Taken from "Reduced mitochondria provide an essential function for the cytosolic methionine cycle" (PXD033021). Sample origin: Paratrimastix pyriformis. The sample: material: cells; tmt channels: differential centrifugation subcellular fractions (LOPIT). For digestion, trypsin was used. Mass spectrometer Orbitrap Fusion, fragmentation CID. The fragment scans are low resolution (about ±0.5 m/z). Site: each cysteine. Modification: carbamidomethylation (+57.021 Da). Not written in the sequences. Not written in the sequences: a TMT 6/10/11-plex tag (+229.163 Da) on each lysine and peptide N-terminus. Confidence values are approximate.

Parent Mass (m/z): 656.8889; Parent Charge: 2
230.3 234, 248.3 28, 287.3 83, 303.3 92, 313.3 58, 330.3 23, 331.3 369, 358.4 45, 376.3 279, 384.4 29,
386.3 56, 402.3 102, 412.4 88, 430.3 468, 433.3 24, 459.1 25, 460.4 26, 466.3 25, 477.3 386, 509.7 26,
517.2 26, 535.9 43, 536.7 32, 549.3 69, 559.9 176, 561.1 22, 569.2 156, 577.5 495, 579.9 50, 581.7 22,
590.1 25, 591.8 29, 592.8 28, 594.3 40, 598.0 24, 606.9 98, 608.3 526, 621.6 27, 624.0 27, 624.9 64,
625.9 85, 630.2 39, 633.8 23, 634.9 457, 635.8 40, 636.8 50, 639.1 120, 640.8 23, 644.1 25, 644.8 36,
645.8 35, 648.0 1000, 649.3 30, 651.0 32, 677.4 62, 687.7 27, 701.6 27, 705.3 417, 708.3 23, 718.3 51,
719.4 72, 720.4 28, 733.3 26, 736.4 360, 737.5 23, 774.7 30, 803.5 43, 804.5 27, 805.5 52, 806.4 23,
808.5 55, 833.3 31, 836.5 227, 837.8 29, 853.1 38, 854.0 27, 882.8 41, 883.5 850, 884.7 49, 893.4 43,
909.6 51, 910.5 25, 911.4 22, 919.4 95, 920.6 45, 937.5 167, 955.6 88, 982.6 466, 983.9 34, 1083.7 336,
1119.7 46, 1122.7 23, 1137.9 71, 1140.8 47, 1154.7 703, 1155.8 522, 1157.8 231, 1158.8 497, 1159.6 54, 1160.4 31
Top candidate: TVFQMTK
Conf.: almost certain, 99%
Precursor error: +0.5 ppm | Share of listed intensity explained: 53% | Cleavages seen: 6 of 6 | Protein's organism: Paratrimastix pyriformis | Neutral mass: 1311.763 Da | Termini: one end was not made by the enzyme
Peak identities:
303.3 a1
331.3 b1
376.3 y1
402.3 a2
412.4 b2-18
430.3 b2
477.3 y2
549.3 a3
577.5 b3
608.3 y3
648.0 p-18^2
677.4 a4
705.3 b4
719.4 y4-17
720.4 y4-17 iso1
736.4 y4
737.5 y4 iso1
808.5 a5
836.5 b5
883.5 y5
884.7 y5 iso1
919.4 b6-18
937.5 b6
982.6 y6